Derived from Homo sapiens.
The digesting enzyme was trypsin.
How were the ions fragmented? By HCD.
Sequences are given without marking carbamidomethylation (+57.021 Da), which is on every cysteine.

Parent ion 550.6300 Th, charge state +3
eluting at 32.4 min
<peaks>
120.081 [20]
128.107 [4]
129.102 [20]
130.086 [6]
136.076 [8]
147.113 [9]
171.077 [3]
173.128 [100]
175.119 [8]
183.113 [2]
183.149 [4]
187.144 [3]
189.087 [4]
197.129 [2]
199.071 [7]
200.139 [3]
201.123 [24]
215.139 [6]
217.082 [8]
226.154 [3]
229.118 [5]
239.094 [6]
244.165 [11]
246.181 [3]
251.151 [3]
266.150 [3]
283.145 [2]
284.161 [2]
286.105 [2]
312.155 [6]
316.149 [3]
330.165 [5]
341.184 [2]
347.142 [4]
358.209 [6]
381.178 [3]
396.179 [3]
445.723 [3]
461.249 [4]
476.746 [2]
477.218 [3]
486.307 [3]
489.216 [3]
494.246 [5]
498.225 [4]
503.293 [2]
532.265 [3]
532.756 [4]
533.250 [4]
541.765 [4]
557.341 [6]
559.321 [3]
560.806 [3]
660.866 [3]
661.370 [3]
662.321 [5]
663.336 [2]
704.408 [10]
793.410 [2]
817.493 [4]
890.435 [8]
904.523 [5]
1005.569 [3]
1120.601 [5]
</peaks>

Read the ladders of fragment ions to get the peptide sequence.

Precursor neutral mass is 1648.868 Da (m/z 550.6300, charge state 3+).

y ladder, read from the C-terminal end, beginning with water plus a proton (19.018):
y1 147.113: +128.095 = K
y2 244.165: +97.052 = P
y3 358.209: +114.044 = N
y4 486.307: +128.098 = K
y5 557.341: +71.034 = A
y6 704.408: +147.067 = F
y7 817.493: +113.085 = L/I
y8 904.523: +87.030 = S
y9 1005.569: +101.046 = T
y10 1120.601: +115.032 = D
Remainder from the last y ion to MH+: 529.27 = a stretch of undetermined residues

b-ion ladder, read starting at the N-terminus, from a single proton (1.007):
b2 201.123: +200.116 = tentatively L/I + S, or T + V, order unknown
b3 330.165: +129.042 = E

The complement of y 1120.601 lies 200.12 from b 330.165: tentatively L/I + S, or T + V, order unknown

These singly charged ions give only part of the sequence: [200.116]E[200.12]DTSLFAKNPK. I and L are not distinguished.

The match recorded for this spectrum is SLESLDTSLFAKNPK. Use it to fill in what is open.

The gap of 200.116 is SL, calculated 200.116.
The gap of 200.12 is SL, calculated 200.116.
Its calculated mass is 1648.867 Da, and the precursor gives 1648.868.

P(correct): 0.99
Assigned peaks:
m/z 120.08: F immonium
m/z 129.10: y1-H2O
m/z 130.09: y1-NH3
m/z 147.11: y1
m/z 171.08: internal-TS-H2O
m/z 173.13: a2
m/z 183.11: b2-H2O
m/z 189.09: internal-TS
m/z 199.07: internal-ES-H2O
m/z 200.14: internal-AK
m/z 201.12: b2
m/z 217.08: internal-ES
m/z 226.15: y2-H2O
m/z 229.12: internal-LD
m/z 244.17: y2
m/z 312.16: b3-H2O
m/z 316.15: internal-SLD
m/z 330.17: b3
m/z 341.18: y3-NH3
m/z 358.21: y3
m/z 461.25: internal-FAKN
m/z 486.31: y4
m/z 503.29: y9++
m/z 557.34: y5
m/z 560.81: y10++
m/z 660.87: y12++
m/z 661.37: y12++ isotope
m/z 704.41: y6
m/z 817.49: y7
m/z 904.52: y8
m/z 1005.57: y9
m/z 1120.60: y10